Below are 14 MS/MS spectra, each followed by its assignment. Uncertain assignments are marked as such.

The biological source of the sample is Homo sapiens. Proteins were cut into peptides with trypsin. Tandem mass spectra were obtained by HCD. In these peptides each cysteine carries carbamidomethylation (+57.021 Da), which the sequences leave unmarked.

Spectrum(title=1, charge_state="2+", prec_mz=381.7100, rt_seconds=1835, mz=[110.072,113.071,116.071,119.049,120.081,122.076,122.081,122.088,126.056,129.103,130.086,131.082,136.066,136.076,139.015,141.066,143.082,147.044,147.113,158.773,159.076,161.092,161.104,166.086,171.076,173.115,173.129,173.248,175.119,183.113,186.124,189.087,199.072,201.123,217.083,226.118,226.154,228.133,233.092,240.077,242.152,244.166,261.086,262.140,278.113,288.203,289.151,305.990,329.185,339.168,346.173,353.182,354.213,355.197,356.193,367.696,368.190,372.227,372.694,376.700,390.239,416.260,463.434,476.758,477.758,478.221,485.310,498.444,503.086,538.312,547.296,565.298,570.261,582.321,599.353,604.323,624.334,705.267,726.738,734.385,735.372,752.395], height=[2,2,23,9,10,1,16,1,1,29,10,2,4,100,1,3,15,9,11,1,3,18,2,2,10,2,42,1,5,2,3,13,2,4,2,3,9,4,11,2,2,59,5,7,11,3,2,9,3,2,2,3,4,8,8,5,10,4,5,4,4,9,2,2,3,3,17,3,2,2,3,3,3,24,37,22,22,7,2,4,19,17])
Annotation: y1 (147.113) | y2 (244.166) | y3 (372.227) | y4 (485.310) | y5 (599.353) | b2 (278.113) | y1-H2O (129.103) | y1-NH3 (130.086) | y2-H2O (226.154) | y3-H2O (354.213) | y3-NH3 (355.197) | y5-NH3 (582.321) | b2-NH3 (261.086) | internal NLQ (356.193) | imm Y (136.076)
Peptide: YNLQPK, very high

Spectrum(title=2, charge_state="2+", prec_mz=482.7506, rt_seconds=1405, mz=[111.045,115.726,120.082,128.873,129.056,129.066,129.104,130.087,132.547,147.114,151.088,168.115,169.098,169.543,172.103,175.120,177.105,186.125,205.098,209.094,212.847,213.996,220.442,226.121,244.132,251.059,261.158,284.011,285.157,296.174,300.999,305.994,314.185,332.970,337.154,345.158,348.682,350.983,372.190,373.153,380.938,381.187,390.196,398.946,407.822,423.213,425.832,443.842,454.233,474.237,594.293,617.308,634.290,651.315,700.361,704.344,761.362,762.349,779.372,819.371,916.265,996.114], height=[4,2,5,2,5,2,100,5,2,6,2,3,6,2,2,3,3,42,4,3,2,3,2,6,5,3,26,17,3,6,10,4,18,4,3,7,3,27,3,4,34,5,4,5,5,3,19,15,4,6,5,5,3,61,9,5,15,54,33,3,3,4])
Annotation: y1 (147.114) | y2 (261.158) | y5 (594.293) | y6 (651.315) | y7 (779.372) | b2 (186.125) | b3 (314.185) | b7 (704.344) | y1-H2O (129.104) | y1-NH3 (130.087) | y2-NH3 (244.132) | y3-H2O (372.190) | y6-NH3 (634.290) | y7-H2O (761.362) | y7-NH3 (762.349) | y7-H2O++ (381.187) | b2-H2O (168.115) | b2-NH3 (169.098) | b3-H2O (296.174) | prec-NH3++ (474.237) | internal GF-CO (177.105) | internal GF (205.098) | imm F (120.082)
Peptide: GKQGGFENK, very high

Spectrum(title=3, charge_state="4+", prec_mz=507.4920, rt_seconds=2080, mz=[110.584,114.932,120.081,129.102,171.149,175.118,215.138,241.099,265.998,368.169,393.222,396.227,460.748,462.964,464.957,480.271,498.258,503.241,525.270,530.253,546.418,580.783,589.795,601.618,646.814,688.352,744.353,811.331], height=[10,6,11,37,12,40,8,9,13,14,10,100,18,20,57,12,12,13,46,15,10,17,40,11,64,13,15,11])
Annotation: y1 (175.118) | y3 (393.222) | y6++ (396.227) | y7++ (460.748) | y8++ (525.270) | y9++ (589.795) | y10++ (646.814) | b6++ (368.169) | y9-H2O++ (580.783) | imm F (120.081)
Peptide: KM[Oxidation]KDTDNEEEIREAFR, high

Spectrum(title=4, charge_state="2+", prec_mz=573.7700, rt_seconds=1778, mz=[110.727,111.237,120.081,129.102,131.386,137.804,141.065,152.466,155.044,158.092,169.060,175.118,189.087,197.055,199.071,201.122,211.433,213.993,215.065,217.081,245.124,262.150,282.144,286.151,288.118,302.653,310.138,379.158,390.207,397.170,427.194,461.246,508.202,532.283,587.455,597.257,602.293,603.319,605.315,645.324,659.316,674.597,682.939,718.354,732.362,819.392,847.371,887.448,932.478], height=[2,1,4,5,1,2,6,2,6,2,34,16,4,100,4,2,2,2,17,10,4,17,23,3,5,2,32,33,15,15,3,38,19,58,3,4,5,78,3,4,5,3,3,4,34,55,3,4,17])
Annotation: y1 (175.118) | y2 (262.150) | y3 (390.207) | y4 (461.246) | y5 (532.283) | y6 (603.319) | y7 (732.362) | y8 (819.392) | y9 (932.478) | b2 (215.065) | y1-NH3 (158.092) | y2-NH3 (245.124) | b2-H2O (197.055) | b3-H2O (310.138) | b4-H2O (397.170) | internal SE-CO (189.087) | internal SE-H2O (199.071) | internal LS (201.122) | internal SE (217.081) | internal SEA (288.118)
Peptide: [Acetyl]-DGLSEAAAQSR, very high

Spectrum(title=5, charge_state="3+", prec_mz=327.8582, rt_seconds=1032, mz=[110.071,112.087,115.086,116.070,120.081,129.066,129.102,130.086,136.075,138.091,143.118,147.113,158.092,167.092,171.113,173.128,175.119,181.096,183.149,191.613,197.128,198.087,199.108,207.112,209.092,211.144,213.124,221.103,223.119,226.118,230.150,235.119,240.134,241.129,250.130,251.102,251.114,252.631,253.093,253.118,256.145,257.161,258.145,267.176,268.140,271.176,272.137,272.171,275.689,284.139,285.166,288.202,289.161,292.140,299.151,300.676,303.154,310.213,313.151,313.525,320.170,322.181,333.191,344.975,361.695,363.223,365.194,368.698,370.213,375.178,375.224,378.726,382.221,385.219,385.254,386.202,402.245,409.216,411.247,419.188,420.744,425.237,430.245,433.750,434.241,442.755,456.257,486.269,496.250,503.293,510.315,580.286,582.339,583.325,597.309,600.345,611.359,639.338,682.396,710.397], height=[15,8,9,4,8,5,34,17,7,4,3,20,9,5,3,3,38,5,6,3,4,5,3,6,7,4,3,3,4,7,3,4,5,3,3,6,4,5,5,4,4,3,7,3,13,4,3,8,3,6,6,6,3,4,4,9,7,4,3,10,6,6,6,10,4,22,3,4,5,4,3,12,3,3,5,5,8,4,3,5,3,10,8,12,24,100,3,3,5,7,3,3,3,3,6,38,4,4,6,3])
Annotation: y1 (175.119) | y2 (288.202) | y3 (402.245) | y4 (503.293) | y5 (600.345) | y5++ (300.676) | y6++ (378.726) | y7++ (442.755) | b2 (226.118) | b3 (382.221) | b3++ (191.613) | y1-NH3 (158.092) | y2-NH3 (271.176) | y3-NH3 (385.219) | y4-NH3 (486.269) | y5-H2O (582.339) | y5-NH3 (583.325) | y6-NH3++ (370.213) | y7-H2O++ (433.750) | y7-NH3++ (434.241) | b2-NH3 (209.092) | b3-NH3 (365.194) | prec-NH3+++ (322.181) | internal PT-CO (171.113) | internal PT-H2O (181.096) | internal PT (199.108) | internal QR (285.166) | internal PTN (313.151) | imm R-NH3 (112.087)
Peptide: PQRPTNLR, very high

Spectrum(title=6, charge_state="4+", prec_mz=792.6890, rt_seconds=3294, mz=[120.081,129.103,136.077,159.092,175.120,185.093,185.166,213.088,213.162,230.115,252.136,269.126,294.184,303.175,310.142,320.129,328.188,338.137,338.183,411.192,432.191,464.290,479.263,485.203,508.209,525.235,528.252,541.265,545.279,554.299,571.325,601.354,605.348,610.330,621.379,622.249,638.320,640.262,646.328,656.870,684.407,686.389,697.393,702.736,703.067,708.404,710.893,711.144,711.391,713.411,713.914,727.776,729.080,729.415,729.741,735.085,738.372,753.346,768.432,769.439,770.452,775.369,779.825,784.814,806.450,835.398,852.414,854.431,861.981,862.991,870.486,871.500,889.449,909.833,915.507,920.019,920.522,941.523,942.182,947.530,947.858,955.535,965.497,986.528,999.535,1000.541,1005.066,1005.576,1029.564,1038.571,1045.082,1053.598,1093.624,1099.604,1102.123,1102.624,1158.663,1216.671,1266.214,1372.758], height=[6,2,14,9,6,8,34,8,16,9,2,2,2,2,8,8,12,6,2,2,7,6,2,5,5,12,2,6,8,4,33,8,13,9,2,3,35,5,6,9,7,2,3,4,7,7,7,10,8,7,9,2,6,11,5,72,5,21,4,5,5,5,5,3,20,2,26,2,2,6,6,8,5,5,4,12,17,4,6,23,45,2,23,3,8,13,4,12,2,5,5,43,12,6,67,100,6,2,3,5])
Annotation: y2 (294.184) | y4 (464.290) | y5 (601.354) | y11++ (656.870) | y12++ (713.411) | y13++ (806.450) | y14++ (862.991) | y15++ (920.019) | y17++ (1005.066) | y18++ (1053.598) | y18+++ (702.736) | y19++ (1102.123) | y19+++ (735.085) | y20++ (1158.663) | y22++ (1266.214) | y25+++ (947.530) | y25++++ (710.893) | b2 (213.162) | b3 (328.188) | b7 (738.372) | b8 (852.414) | b9 (965.497) | y1-H2O (129.103) | y18-NH3++ (1045.082) | y19-NH3++ (1093.624) | b8-NH3 (835.398) | a2 (185.166) | internal DP-CO (185.093) | internal DP (213.088) | internal PPG (252.136) | internal DPP (310.142) | internal PPDT (411.192) | internal PPGIN (479.263) | internal PPDTN (525.235) | internal PDTNL (541.265) | internal PPDTNL (638.320) | imm F (120.081) | imm W (159.092) | y18+++ isotope (703.067) | y25++++ isotope (711.144) | y25++++ 2nd isotope (711.391) | y12++ isotope (713.914) | y15++ isotope (920.522) | y25+++ isotope (947.858) | y19++ isotope (1102.624)
Peptide: VIDPPDTNLPPGINLWLGQRNQKHGLFK, very high

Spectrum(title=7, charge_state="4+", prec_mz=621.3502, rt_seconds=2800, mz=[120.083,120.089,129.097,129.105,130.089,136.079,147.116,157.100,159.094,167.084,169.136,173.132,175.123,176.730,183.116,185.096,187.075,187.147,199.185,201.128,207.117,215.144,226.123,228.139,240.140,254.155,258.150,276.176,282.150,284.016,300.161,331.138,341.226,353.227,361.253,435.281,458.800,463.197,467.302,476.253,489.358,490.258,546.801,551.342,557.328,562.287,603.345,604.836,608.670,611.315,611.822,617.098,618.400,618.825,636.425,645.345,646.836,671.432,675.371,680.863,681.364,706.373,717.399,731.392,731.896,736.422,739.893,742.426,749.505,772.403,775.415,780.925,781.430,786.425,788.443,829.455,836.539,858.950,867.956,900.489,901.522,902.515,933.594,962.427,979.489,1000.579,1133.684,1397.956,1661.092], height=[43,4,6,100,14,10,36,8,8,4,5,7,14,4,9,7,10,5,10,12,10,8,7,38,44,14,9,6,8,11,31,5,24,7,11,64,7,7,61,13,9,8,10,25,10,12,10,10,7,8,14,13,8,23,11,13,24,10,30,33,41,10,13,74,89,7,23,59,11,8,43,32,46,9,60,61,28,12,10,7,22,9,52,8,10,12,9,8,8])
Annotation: y1 (147.116) | y3 (361.253) | y5 (636.425) | y6 (749.505) | y7 (836.539) | y8 (933.594) | y8++ (467.302) | y10 (1133.684) | y19+++ (742.426) | b2 (258.150) | b9++ (562.287) | b10++ (618.825) | b11++ (675.371) | b12++ (739.893) | b13++ (775.415) | y1-H2O (129.105) | y1-NH3 (130.089) | b2-H2O (240.140) | prec-NH3++++ (617.098) | imm F (120.083)
Peptide: KEPEEERPQILEAPSLFKTLK, high

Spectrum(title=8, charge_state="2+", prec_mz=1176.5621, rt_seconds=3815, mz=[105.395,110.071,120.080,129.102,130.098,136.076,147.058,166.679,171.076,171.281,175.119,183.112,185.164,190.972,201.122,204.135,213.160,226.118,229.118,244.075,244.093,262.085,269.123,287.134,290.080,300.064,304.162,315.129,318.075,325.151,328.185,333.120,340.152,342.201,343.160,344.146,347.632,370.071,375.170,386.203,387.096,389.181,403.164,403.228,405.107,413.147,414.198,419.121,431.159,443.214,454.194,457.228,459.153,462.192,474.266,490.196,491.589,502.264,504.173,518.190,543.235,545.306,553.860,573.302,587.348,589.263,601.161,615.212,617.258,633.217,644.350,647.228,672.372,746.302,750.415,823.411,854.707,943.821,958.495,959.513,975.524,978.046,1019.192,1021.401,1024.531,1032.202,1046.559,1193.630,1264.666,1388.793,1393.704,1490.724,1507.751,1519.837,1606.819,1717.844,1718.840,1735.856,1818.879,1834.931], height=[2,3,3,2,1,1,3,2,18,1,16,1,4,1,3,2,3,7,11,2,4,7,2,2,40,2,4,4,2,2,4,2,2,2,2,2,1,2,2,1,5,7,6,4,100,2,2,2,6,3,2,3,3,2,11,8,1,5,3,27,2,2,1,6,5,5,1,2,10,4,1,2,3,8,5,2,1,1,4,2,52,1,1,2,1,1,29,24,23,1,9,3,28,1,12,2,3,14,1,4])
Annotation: y1 (175.119) | y2 (304.162) | y3 (403.228) | y4 (474.266) | y5 (587.348) | y6 (750.415) | y8 (975.524) | y9 (1046.559) | y10 (1193.630) | y11 (1264.666) | y12 (1393.704) | y13 (1507.751) | y14 (1606.819) | y15 (1735.856) | y16 (1834.931) | b2 (290.080) | b3 (405.107) | b4 (518.190) | b5 (617.258) | b6 (746.302) | y2-NH3 (287.134) | y3-NH3 (386.203) | y8-NH3 (958.495) | y13-NH3 (1490.724) | y15-H2O (1717.844) | y15-NH3 (1718.840) | b3-H2O (387.096) | a2 (262.085) | a4 (490.196) | a5 (589.263) | internal LV-CO (185.164) | internal DL-CO (201.122) | internal LV (213.160) | internal PQ (226.118) | internal DL (229.118) | internal NE (244.093) | internal NEA (315.129) | internal EVN-H2O (325.151) | internal DLV (328.185) | internal LVE (342.201) | internal EVN (343.160) | internal PQY (389.181) | internal VNEA (414.198) | internal DLVE (457.228) | internal PQYL (502.264) | internal PQYLA (573.302) | internal PQYLAV (672.372) | imm F (120.080) | imm Y (136.076)
Peptide: [Carbamyl]-DMDLVEVNEAFAPQYLAVER, very high

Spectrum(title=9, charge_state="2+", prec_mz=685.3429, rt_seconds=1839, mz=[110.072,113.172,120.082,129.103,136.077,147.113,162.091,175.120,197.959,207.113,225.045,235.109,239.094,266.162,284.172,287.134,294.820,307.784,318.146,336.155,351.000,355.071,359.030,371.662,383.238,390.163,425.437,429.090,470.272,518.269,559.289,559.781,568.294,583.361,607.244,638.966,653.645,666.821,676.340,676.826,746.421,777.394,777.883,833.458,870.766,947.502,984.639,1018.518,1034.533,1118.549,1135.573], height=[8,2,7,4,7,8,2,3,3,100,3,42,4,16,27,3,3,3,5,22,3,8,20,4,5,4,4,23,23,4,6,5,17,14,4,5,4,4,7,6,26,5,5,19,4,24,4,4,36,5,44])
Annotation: y1 (147.113) | y2 (284.172) | y3 (383.238) | y4 (470.272) | y5 (583.361) | y6 (746.421) | y7 (833.458) | y8 (947.502) | y9 (1034.533) | y10 (1135.573) | y10++ (568.294) | b2 (235.109) | b3 (336.155) | y1-H2O (129.103) | y2-H2O (266.162) | y10-NH3 (1118.549) | y10-H2O++ (559.289) | y10-NH3++ (559.781) | b3-H2O (318.146) | b6-NH3 (607.244) | a2 (207.113) | prec-H2O++ (676.340) | prec-NH3++ (676.826) | internal TSNS (390.163) | imm H (110.072) | imm F (120.082) | imm Y (136.077)
Peptide: SFTSNSYLSVHK, very high

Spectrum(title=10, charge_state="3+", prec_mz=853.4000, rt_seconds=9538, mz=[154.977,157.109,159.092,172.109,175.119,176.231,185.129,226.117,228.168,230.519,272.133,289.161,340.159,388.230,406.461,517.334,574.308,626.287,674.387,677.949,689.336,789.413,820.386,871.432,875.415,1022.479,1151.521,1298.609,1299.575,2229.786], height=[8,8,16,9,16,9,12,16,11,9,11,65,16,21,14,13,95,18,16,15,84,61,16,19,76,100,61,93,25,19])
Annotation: y1 (175.119) | y3 (289.161) | y4 (388.230) | y5 (574.308) | y6 (689.336) | y7 (875.415) | y8 (1022.479) | y9 (1151.521) | b2 (228.168) | b6 (674.387) | b7 (789.413) | y1-H2O (157.109) | y3-NH3 (272.133) | internal PQ (226.117) | imm W (159.092)
Peptide: VKEFGIDPQN[Deamidated]MFEFWDWVGGR, low; VKEFGIDPQ[Deamidated]NMFEFWDWVGGR, low; VKEFGIDPQNMFEFWDWVGGR via the M+1 peak, very low

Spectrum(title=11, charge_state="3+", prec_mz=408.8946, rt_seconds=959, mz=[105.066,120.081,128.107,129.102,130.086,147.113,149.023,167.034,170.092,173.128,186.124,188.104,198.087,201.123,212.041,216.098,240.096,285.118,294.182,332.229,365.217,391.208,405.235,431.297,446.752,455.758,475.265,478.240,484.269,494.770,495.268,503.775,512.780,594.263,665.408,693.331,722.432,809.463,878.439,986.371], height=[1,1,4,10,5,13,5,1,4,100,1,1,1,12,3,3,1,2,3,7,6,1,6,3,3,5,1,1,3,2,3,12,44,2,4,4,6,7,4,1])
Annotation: y1 (147.113) | y3 (332.229) | y4 (431.297) | y6 (665.408) | y7 (722.432) | y8 (809.463) | y8++ (405.235) | y9++ (455.758) | y10++ (484.269) | y11++ (512.780) | b2 (201.123) | y1-H2O (129.102) | y1-NH3 (130.086) | y9-H2O++ (446.752) | y10-H2O++ (475.265) | y11-H2O++ (503.775) | a2 (173.128) | internal GK (186.124) | internal GGT-H2O (198.087) | internal GGT (216.098) | internal GPHV (391.208)
Peptide: SIGGTSGPHVGKK, very high

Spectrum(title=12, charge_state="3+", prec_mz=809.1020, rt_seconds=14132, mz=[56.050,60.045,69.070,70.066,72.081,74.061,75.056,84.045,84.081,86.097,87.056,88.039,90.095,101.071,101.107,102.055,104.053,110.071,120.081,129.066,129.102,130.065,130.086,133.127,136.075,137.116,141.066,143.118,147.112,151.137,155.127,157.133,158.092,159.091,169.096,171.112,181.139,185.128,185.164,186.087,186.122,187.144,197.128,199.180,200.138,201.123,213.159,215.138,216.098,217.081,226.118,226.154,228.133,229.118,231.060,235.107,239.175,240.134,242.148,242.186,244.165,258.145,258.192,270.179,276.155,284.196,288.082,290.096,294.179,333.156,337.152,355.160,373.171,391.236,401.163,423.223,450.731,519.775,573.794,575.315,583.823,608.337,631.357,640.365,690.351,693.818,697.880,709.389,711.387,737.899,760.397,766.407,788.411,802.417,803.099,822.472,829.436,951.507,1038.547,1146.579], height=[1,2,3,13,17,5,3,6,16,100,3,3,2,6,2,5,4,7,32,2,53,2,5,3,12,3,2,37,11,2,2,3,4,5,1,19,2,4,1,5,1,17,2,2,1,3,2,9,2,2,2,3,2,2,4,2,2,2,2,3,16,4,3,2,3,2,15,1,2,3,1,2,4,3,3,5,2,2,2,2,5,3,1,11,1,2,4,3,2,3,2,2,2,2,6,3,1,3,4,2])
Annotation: y1 (147.112) | y1++ (74.061) | y2 (276.155) | y3 (423.223) | y5 (608.337) | y6 (709.389) | y7 (822.472) | y8 (951.507) | y9 (1038.547) | y9++ (519.775) | y10++ (583.823) | y11++ (640.365) | y12++ (697.880) | b2 (215.138) | b6 (690.351) | b10 (1146.579) | b10++ (573.794) | b13++ (737.899) | b14++ (802.417) | y1-H2O (129.102) | y1-NH3 (130.086) | y2-H2O (258.145) | y10-NH3++ (575.315) | y11-H2O++ (631.357) | b2-H2O (197.128) | a2 (187.144) | prec-H2O+++ (803.099) | internal GK (186.122) | internal DL-CO (201.123) | internal SE (217.081) | internal DL (229.118) | internal DD (231.060) | internal LK (242.186) | imm S (60.045) | imm E-H2O (84.045) | imm K-NH3 (84.081) | imm L/I (86.097) | imm D (88.039) | imm K (101.107) | imm E (102.055) | imm F (120.081)
Peptide: TLFGRDLLDDLKSELTGKFEK, very high

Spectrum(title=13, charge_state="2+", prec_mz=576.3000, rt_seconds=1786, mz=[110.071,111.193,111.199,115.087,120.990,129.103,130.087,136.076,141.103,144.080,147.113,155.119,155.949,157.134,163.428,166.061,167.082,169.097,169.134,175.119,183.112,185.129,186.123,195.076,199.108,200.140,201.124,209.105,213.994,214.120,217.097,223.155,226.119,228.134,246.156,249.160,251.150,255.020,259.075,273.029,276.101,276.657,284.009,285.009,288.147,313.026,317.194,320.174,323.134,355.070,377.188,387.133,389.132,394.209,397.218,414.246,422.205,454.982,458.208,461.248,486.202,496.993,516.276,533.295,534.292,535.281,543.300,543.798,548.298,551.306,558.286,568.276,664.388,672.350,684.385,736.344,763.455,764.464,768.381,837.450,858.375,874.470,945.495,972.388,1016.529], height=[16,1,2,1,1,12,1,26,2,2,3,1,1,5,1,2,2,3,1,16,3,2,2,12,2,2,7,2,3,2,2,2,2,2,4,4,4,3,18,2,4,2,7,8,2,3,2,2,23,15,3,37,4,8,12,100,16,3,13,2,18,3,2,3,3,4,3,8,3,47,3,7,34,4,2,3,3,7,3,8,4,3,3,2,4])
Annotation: y1 (175.119) | y2 (246.156) | y3 (317.194) | y4 (414.246) | y5 (551.306) | y6 (664.388) | y7 (763.455) | y4-NH3 (397.218) | imm H (110.071)
Peptide: Q[Deamidated]MQVLHPAAR, low; QMQ[Deamidated]VLHPAAR, low

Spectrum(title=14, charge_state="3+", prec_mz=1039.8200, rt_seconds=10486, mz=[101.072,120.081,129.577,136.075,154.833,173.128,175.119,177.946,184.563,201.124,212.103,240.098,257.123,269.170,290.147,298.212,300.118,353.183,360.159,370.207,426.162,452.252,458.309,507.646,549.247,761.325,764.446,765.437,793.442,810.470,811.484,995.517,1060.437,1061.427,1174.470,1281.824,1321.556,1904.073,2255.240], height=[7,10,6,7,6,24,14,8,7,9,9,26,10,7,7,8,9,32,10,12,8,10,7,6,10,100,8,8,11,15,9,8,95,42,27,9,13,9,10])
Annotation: y1 (175.119) | y2 (290.147) | y4 (549.247) | y6 (761.325) | y9 (1060.437) | y10 (1174.470) | y11 (1321.556) | b2 (257.123) | b3 (370.207) | b7 (810.470) | b2-NH3 (240.098) | b3-NH3 (353.183) | b4-NH3 (452.252) | b7-NH3 (793.442) | a1 (101.072) | internal NP (212.103) | internal PSD (300.118) | imm F (120.081)
Peptide: QQLVELVAEQADLEQTFNPSDPDCVDR via the M+1 peak, high